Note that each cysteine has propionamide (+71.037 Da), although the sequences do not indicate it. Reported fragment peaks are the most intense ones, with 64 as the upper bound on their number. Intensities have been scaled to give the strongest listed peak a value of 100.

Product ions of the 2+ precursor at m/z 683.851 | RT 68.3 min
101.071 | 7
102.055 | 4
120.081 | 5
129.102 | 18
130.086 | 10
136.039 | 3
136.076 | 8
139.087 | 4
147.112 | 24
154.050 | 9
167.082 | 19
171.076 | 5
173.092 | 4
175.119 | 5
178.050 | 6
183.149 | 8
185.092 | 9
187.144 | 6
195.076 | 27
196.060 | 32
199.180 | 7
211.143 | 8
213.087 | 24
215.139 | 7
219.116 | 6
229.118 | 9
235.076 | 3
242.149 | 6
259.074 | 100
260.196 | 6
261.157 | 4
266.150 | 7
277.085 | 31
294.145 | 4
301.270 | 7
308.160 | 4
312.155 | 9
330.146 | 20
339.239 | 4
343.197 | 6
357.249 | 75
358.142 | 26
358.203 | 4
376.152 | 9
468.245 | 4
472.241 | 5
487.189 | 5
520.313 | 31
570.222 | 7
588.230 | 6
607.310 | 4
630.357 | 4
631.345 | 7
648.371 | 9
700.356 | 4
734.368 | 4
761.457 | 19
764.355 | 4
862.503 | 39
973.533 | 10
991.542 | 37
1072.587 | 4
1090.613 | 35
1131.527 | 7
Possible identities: {"EM(+15.99)VETLQYPLK": "99%"}
Modifications: oxidation on M2 | Elemental formula: C61H99N13O20S | Calculated mass: 1365.6850 Da | Share of listed intensity explained: 72% | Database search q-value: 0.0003 | Precursor neutral mass: 1365.687 Da | Stretches of unproven order: E1-M2
Identified fragments: 147.11 [y1], 260.20 [y2], 357.25 [y3], 520.31 [y4], 648.37 [y5], 761.46 [y6], 862.50 [y7], 991.54 [y8], 1090.61 [y9], 277.09 [b2], 376.15 [b3], 129.10 [y1-H2O], 130.09 [y1-NH3], 339.24 [y3-H2O], 631.35 [y5-NH3], 973.53 [y8-H2O], 213.09 [b2-CH4SO], 259.07 [b2-H2O], 312.16 [b3-CH4SO], 358.14 [b3-H2O], 487.19 [b4-H2O], 588.23 [b5-H2O], 102.06 [a1], 183.15 [internal PL-CO], 187.14 [internal TL-CO], 211.14 [internal PL], 215.14 [internal TL], 229.12 [internal VE], 242.15 [internal LQ], 343.20 [internal TLQ], 472.24 [internal ETLQ], 101.07 [imm(Q)], 136.08 [imm(Y)]

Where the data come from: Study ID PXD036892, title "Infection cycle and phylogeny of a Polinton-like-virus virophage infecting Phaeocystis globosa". Sample conditions: method: Q Exactive HF. Enzyme used for proteolysis: trypsin. Fragmentation by HCD.